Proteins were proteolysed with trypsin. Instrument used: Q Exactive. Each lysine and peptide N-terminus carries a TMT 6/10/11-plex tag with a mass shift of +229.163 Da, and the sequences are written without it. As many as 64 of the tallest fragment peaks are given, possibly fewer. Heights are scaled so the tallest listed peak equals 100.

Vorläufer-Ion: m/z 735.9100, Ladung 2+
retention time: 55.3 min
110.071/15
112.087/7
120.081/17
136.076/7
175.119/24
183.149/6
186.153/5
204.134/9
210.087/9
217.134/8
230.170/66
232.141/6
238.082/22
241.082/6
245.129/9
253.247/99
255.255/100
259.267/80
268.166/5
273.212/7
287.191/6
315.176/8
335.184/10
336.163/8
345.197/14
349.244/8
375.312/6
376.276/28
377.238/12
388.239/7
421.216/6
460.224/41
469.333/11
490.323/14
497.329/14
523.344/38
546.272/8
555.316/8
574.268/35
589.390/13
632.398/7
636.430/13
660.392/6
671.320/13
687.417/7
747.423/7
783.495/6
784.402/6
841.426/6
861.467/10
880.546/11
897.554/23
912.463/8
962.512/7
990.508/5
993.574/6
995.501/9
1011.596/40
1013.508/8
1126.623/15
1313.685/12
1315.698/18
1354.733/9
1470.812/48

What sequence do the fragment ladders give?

The precursor is at m/z 735.9100, its charge is 2+, and its neutral mass is 1469.805 Da.

Here is the y series, read from the C-terminus and starting from water plus a proton (19.018):
y1 175.119: +156.101 = R
y2 232.141: +57.022 = G
y 687.417: +455.276 = an unassigned stretch
y 897.554: +210.137 = a gap that may be L/I + P (this step gives no order)
y 1011.596: +114.042 = N
y 1126.623: +115.027 = D
Beyond the last y ion, up to the whole peptide (MH+): 344.19 = D with the terminal +229.16

b series, reading in from the N-terminus, initial value a proton (1.007):
b1 345.197: +344.190 = D with the terminal +229.16
b2 460.224: +115.027 = D
b3 574.268: +114.044 = N
b4 671.320: +97.052 = P
b5 784.402: +113.082 = L/I
b6 841.426: +57.024 = G
b7 912.463: +71.037 = A
b8 1013.508: +101.045 = T

Given the precursor mass, the b ion at 1013.508 and the y ion at 232.141 break bonds that are 226.17 apart: possibly L/I + L/I

Result: DDNPLGAT(226.17 Da)GR, incomplete where a mass is shown. Leu and Ile weigh the same, so both are written L.

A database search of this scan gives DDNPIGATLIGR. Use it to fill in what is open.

226.17: LI, 226.168 by calculation
Calculated mass 1469.804 Da; observed 1469.805 Da.

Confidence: 99%
Assigned peaks:
* 112.087 = R-NH3 immonium
* 175.119 = y1
* 230.170 = cleaved tag
* 232.141 = y2
* 268.166 = PIG internal
* 345.197 = b1
* 460.224 = b2
* 546.272 = a3
* 574.268 = b3
* 671.320 = b4
* 687.417 = y7
* 784.402 = b5
* 841.426 = b6
* 897.554 = y9
* 912.463 = b7
* 995.501 = b8-H2O
* 1011.596 = y10
* 1013.508 = b8
* 1126.623 = y11
* 1470.812 = precursor